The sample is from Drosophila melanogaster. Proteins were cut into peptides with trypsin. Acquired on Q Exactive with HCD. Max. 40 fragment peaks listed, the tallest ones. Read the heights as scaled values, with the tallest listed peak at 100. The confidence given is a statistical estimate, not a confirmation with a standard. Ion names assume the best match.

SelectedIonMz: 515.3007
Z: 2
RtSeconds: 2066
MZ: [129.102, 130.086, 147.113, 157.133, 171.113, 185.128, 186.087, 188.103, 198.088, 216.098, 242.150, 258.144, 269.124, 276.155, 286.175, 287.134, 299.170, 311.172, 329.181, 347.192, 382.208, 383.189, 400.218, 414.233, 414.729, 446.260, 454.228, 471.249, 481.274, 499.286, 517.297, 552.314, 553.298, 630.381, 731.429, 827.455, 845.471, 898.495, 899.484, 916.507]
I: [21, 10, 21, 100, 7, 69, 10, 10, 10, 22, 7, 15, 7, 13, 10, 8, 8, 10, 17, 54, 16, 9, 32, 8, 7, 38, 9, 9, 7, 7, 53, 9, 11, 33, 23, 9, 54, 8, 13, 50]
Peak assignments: 147.113 -> y1+ +K; 276.155 -> y2+ +E; 347.192 -> y3+ +A; 446.260 -> y4+ +V; 517.297 -> y5+ +A; 630.381 -> y6+ +L; 731.429 -> y7+ +T; 845.471 -> y8+ +N; 916.507 -> y9+ +A; 185.128 -> b2+ +IA; 299.170 -> b3+ +N; 400.218 -> b4+ +T; 129.102 -> y1-H2O+; 130.086 -> y1-NH3+; 258.144 -> y2-H2O+; 329.181 -> y3-H2O+; 499.286 -> y5-H2O+; 827.455 -> y8-H2O+; 414.233 -> y8-H2O++; 414.729 -> y8-NH3++; 898.495 -> y9-H2O+; 899.484 -> y9-NH3+; 382.208 -> b4-H2O+; 383.189 -> b4-NH3+; 157.133 -> a2+; 171.113 -> internal AV; 186.087 -> internal AN; 188.103 -> internal NT-CO; 198.088 -> internal NT-H2O; 216.098 -> internal NT; 242.150 -> internal AVA; 269.124 -> internal ANT-H2O; 286.175 -> internal TLA; 287.134 -> internal ANT
Best hit: IANTLAVAEK
Conf.: almost certain
Alternative assignments: nothing close
Elemental formula: C45H80N12O15 | Theoretical neutral mass: 1028.5866 Da | Precursor error: +0.2 ppm | Intensity explained: 93% | Backbone bonds with an ion: 9 of 9 | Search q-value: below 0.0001 | Observed mass: 1028.587 Da